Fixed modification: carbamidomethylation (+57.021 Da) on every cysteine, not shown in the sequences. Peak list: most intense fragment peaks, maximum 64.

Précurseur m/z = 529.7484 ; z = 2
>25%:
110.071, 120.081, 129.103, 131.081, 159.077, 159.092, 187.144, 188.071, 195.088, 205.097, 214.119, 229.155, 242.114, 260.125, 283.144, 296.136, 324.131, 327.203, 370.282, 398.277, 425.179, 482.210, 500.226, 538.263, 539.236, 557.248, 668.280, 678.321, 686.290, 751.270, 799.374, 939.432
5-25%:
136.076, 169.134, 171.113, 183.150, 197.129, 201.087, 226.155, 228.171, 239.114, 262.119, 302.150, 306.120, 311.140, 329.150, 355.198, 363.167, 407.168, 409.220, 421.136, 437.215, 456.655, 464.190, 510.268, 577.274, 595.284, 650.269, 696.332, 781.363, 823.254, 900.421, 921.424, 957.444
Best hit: TGTLEGHTGW
Confidence: 99%
Competing matches: none
Mods: none | Elemental formula: C46H67N13O16 | Error: -0.6 ppm | Measured neutral mass: 1057.482 Da
Interpreted peaks:
205.097,y1 +W
262.119,y2 +G
363.167,y3 +T
500.226,y4 +H
557.248,y5 +G
686.290,y6 +E
799.374,y7 +L
900.421,y8 +T
957.444,y9 +G
159.077,b2 +TG
260.125,b3 +T
696.332,b7
482.210,y4-H2O
539.236,y5-H2O
668.280,y6-H2O
781.363,y7-H2O
939.432,y9-H2O
242.114,b3-H2O
355.198,b4-H2O
678.321,b7-H2O
131.081,a2
195.088,internal-GH
239.114,internal-HT
296.136,internal-GHT
306.120,internal-EGH-H2O
324.131,internal-EGH
425.179,internal-EGHT
437.215,internal-LEGH
110.071,H immonium
159.092,W immonium

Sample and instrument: The sample comes from Caenorhabditis elegans. Proteins were cut into peptides with chymotrypsin.